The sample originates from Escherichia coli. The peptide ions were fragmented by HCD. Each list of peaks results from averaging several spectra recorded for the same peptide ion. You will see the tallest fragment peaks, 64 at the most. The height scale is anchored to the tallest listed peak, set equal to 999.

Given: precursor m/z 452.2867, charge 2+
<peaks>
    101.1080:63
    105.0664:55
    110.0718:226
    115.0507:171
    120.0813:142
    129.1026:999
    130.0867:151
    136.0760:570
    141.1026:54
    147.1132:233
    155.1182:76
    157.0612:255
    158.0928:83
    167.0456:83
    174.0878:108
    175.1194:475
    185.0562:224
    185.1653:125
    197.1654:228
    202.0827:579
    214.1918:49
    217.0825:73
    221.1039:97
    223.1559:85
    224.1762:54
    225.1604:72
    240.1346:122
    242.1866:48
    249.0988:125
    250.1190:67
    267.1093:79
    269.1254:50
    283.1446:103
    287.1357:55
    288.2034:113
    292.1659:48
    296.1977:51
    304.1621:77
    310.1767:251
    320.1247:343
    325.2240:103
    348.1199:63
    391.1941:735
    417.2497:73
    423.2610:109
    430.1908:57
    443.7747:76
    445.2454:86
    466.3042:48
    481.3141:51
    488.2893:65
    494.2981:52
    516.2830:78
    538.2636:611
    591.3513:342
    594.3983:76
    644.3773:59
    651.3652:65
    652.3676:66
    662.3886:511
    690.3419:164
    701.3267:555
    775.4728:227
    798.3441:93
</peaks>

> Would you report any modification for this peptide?
The answer is no.

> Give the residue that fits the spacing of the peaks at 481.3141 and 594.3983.
gap=113.0842; residue=leucine or isoleucine (L/I); residue mass=113.0841

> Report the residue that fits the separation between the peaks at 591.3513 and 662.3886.
The spacing comes out at 71.0373. That corresponds to alanine (A), residue mass 71.0371.

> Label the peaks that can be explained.
m/z 147.1132: y1
m/z 310.1767: y2
m/z 423.2610: y3
m/z 494.2981: y4
m/z 591.3513: y5
m/z 662.3886: y6
m/z 775.4728: y7
m/z 242.1866: b2
m/z 481.3141: b5
m/z 594.3983: b6
m/z 129.1026: y1-18
m/z 130.0867: y1-17
m/z 292.1659: y2-18
m/z 224.1762: b2-18
m/z 225.1604: b2-17
m/z 296.1977: b3-17
m/z 101.1080: a1
m/z 214.1918: a2
m/z 443.7747: parent-17(2+)
m/z 240.1346: internal APA
m/z 445.2454: internal PALY
m/z 136.0760: Y immonium

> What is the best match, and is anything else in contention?
KIAPALYK
Probability: 99%